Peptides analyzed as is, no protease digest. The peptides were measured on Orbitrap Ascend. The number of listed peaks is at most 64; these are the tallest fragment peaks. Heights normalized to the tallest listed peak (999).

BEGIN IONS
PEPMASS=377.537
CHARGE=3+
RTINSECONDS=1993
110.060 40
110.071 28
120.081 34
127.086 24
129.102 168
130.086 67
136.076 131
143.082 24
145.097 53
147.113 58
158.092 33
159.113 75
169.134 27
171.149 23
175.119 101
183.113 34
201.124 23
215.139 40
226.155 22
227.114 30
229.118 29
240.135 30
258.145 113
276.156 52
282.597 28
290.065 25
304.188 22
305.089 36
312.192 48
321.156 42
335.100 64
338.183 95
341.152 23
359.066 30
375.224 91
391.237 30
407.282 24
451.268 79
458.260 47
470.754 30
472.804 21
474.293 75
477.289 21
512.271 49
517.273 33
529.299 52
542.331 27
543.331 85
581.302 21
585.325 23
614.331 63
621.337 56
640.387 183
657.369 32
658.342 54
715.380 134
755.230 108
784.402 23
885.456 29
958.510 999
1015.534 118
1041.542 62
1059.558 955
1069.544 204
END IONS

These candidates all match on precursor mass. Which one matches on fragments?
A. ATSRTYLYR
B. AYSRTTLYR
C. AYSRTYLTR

A, ATSRTYLYR. Ion matches (b and y): 8 for A, 4 for B and 2 for C.

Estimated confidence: confident, 99%
Annotation:
* 175.119 = y1
* 338.183 = y2
* 451.268 = y3
* 614.331 = y4
* 715.380 = y5
* 958.510 = y7
* 1059.558 = y8
* 517.273 = b5
* 158.092 = y1-NH3
* 321.156 = y2-NH3
* 470.754 = y7-H2O^2
* 1041.542 = y8-H2O
* 145.097 = a2
* 136.076 = imm. Y